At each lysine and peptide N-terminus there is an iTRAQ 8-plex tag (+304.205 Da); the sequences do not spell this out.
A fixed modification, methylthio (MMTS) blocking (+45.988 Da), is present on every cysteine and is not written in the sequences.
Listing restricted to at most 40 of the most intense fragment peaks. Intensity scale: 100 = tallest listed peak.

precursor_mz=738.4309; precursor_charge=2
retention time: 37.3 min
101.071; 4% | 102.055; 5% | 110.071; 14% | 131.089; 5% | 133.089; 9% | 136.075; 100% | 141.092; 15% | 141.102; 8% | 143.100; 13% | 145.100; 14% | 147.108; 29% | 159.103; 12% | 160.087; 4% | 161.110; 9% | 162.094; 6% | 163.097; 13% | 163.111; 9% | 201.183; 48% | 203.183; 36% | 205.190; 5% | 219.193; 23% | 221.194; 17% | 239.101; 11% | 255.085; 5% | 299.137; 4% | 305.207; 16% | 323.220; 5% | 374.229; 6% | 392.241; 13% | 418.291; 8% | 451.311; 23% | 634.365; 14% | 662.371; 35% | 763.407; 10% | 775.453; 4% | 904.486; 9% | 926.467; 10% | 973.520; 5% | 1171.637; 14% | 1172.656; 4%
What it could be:
1. SIEEYVK [95%]
Mods: only the fixed ones; Chemical formula: C53[13C]14H110N14[15N]2O20; Theoretical neutral mass: 1474.8493 Da; Mass error: -1.4 ppm; Intensity explained: 29%; Backbone bonds with an ion: 5 of 6; Protein match: Triosephosphate isomerase (tpi1, A0A0V1IRI0); Protein positions: 20-26; Observed mass: 1474.847 Da; Residues whose order the peaks leave open: I2-E3
Assignments: 136.075 (immonium Y), 451.311 (y1+), 634.365 (b3+), 392.241 (b1+), 763.407 (b4+), 926.467 (b5+), 102.055 (immonium E)

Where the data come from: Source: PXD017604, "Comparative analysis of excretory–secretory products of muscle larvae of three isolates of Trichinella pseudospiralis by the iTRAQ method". Taxon: Trichinella pseudospiralis. The sample: material: excretory-secretory products of muscle larvae; time: muscle larva stage; isolates mixed: USA, Australia, Russia (2 channels each). The peptides result from digestion with trypsin. The mass spectrometer was Q Exactive.